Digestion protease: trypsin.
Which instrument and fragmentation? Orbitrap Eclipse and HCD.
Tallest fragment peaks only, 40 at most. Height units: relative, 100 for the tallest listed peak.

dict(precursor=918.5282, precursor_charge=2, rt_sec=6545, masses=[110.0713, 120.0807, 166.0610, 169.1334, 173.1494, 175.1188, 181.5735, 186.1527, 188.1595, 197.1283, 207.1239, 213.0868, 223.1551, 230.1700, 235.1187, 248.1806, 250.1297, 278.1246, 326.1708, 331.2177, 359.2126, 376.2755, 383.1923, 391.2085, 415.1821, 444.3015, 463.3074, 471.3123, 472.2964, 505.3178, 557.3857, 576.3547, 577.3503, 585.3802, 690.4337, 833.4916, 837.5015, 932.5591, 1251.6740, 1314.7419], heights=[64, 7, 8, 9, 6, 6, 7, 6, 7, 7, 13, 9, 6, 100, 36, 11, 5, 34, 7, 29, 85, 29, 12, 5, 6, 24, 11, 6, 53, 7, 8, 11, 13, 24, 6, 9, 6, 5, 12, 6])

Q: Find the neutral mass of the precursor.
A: That works out to 1835.042 Da: (m/z − 1.00728) × 2.

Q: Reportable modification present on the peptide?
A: Yes, record a TMT 6/10/11-plex tag on the N-terminus and a TMT 6/10/11-plex tag on K12.

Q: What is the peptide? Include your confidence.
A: [TMT6plex]-EIIPTSEFINSK[TMT6plex]
Reliability: very strong, 99%

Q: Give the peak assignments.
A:
| m/z | ion |
|---|---|
| 120.08 | imm. F |
| 230.17 | intact tag |
| 331.22 | a1 |
| 359.21 | b1 |
| 376.28 | y1 |
| 415.18 | internal-PTSE |
| 444.30 | a2 |
| 463.31 | y2 |
| 472.30 | b2 |
| 557.39 | a3 |
| 577.35 | y3 |
| 585.38 | b3 |
| 690.43 | y4 |
| 837.50 | y5 |
| 1251.67 | y9 |

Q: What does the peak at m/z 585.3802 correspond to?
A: You are looking at b3 at m/z 585.3802, which corresponds to the first 3 residues (EII), charge 1+.

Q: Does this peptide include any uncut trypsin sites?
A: None present.